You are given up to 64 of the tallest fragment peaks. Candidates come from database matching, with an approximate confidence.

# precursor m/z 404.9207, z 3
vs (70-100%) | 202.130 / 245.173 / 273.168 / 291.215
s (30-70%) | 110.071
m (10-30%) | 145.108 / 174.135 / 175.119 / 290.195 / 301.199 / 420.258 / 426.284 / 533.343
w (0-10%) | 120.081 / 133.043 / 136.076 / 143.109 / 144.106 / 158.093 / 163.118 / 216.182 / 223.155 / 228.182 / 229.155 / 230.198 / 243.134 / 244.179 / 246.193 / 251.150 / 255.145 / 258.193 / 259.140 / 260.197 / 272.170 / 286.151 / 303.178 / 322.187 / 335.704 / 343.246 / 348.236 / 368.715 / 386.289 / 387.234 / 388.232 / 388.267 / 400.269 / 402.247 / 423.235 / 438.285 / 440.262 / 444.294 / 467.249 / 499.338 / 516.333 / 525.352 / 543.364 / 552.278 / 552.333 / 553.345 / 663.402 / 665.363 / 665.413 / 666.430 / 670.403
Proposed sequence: (+144.10)-VVTVHLEK(+144.10)
Est. probability: 90%
Lower-ranked matches: nothing close
Modifications: an iTRAQ 4-plex tag on the N-terminus and an iTRAQ 4-plex tag on K8
Formula: C50[13C]6H97N13[15N]2O14
Calculated monoisotopic mass: 1211.7481 Da
Precursor mass error: -6.5 ppm
Explained intensity: 35%
Backbone bonds with an ion: 7 of 7
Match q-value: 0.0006
Source protein: Nuclear migration protein nudC (Nudc, O35685)
Protein positions: 241-248
Protein's organism: Mus musculus
Measured neutral mass: 1211.740 Da
Residues the ladder does not order: none
Annotation: 110.071 is imm(H); 145.108 is whole tag; 216.182 is a1; 244.179 is b1; 291.215 is y1; 335.704 is y4 2+; 343.246 is b2; 402.247 is y2-H2O; 420.258 is y2; 426.284 is b3-H2O; 444.294 is b3; 525.352 is b4-H2O; 533.343 is y3; 543.364 is b4; 670.403 is y4

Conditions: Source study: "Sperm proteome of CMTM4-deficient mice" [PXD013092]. Taxonomy: Mus musculus. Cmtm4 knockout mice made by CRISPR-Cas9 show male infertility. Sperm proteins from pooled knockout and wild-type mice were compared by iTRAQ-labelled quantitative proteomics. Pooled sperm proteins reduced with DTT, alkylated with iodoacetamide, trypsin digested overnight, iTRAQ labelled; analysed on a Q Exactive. Sample details: material: sperm; itraq mix: Cmtm4 knockout and wild type. Peptides were generated by digestion with trypsin. Instrument of acquisition: Q Exactive.